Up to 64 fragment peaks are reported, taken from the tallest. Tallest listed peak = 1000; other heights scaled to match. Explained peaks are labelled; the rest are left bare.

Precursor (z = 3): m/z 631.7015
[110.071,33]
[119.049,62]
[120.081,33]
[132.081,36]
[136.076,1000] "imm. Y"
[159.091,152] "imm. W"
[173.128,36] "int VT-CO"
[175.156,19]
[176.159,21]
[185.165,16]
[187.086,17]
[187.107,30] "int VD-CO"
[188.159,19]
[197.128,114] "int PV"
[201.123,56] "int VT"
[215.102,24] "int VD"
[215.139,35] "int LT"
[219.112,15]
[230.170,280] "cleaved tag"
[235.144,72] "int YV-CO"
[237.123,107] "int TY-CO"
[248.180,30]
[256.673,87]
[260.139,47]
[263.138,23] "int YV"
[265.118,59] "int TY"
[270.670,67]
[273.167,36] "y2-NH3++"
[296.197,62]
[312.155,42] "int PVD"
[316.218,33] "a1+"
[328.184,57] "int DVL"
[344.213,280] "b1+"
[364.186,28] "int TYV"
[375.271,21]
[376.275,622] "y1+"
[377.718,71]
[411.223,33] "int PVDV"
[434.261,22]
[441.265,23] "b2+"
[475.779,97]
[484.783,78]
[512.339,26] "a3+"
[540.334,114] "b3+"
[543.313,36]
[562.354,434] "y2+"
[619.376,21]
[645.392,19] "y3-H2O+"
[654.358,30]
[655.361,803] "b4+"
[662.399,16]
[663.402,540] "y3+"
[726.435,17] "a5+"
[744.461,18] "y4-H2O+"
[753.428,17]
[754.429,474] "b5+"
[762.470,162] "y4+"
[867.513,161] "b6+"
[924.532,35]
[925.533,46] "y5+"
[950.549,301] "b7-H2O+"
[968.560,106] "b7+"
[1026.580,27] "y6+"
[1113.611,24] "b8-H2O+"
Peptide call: [TMT6plex]-NPVDVLTYVTWK[TMT6plex], probability 0.99
Molecular formula: C84[13C]8H143N17[15N]2O23
Calculated monoisotopic mass: 1892.0813 Da
Backbone bonds with an ion: 11 of 11
Neutral mass: 1892.083 Da
Specificity: one end was not made by the enzyme
Order not fixed by the main ion series: none

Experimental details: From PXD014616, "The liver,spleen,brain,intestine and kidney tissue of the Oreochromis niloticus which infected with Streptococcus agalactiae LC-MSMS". The sample comes from Oreochromis niloticus niloticus. Sample details: fraction: 10. The sample was digested using trypsin. Mass spectrometer Q Exactive, fragmentation HCD.